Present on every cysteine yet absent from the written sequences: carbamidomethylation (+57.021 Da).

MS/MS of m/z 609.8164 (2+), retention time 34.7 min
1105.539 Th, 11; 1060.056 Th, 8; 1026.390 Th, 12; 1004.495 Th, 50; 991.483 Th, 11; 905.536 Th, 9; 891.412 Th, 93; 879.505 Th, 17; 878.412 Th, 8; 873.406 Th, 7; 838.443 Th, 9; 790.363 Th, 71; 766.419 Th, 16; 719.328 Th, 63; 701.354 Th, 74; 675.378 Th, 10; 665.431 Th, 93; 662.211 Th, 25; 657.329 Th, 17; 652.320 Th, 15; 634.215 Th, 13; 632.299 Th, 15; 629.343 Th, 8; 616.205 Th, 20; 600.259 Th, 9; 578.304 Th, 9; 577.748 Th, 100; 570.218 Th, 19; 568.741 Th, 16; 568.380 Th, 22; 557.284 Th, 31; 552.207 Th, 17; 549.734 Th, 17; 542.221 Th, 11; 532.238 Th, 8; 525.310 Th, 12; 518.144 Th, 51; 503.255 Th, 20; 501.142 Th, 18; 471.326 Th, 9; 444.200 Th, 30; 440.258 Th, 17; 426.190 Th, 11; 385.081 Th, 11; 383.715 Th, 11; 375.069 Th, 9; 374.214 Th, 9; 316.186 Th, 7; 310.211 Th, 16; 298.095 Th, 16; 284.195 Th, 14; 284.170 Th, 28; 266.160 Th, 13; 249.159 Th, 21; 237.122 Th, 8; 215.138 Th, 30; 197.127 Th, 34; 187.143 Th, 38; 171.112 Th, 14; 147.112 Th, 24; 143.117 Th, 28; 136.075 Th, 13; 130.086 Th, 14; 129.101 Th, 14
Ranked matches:
#1 LTLTASEEQAR: very strong
Chemical formula: C50H87N15O20; Calculated monoisotopic mass: 1217.6252 Da; Backbone bonds with an ion: 8 of 10; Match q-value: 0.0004; Observed mass: 1217.618 Da; Order not shown by the fragments: Q9-R11
Ion assignments:
1105.539 Th, 11 "y10"; 1060.056 Th, 8 "?"; 1026.390 Th, 12 "?"; 1004.495 Th, 50 "y9"; 991.483 Th, 11 "?"; 905.536 Th, 9 "?"; 891.412 Th, 93 "y8"; 879.505 Th, 17 "?"; 878.412 Th, 8 "?"; 873.406 Th, 7 "y8-H2O"; 838.443 Th, 9 "?"; 790.363 Th, 71 "y7"; 766.419 Th, 16 "?"; 719.328 Th, 63 "y6"; 701.354 Th, 74 "?"; 675.378 Th, 10 "?"; 665.431 Th, 93 "?"; 662.211 Th, 25 "?"; 657.329 Th, 17 "?"; 652.320 Th, 15 "?"; 634.215 Th, 13 "?"; 632.299 Th, 15 "y5"; 629.343 Th, 8 "?"; 616.205 Th, 20 "?"; 600.259 Th, 9 "?"; 578.304 Th, 9 "?"; 577.748 Th, 100 "?"; 570.218 Th, 19 "?"; 568.741 Th, 16 "?"; 568.380 Th, 22 "?"; 557.284 Th, 31 "?"; 552.207 Th, 17 "?"; 549.734 Th, 17 "?"; 542.221 Th, 11 "?"; 532.238 Th, 8 "?"; 525.310 Th, 12 "?"; 518.144 Th, 51 "?"; 503.255 Th, 20 "y4"; 501.142 Th, 18 "?"; 471.326 Th, 9 "?"; 444.200 Th, 30 "?"; 440.258 Th, 17 "?"; 426.190 Th, 11 "?"; 385.081 Th, 11 "?"; 383.715 Th, 11 "?"; 375.069 Th, 9 "?"; 374.214 Th, 9 "y3"; 316.186 Th, 7 "internal TLT"; 310.211 Th, 16 "b3-H2O"; 298.095 Th, 16 "?"; 284.195 Th, 14 "?"; 284.170 Th, 28 "?"; 266.160 Th, 13 "?"; 249.159 Th, 21 "?"; 237.122 Th, 8 "?"; 215.138 Th, 30 "b2"; 197.127 Th, 34 "b2-H2O"; 187.143 Th, 38 "a2"; 171.112 Th, 14 "?"; 147.112 Th, 24 "?"; 143.117 Th, 28 "?"; 136.075 Th, 13 "?"; 130.086 Th, 14 "?"; 129.101 Th, 14 "?"

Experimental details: The protease used was trypsin. The instrument in this experiment was Orbitrap Fusion Lumos; ions were fragmented by HCD.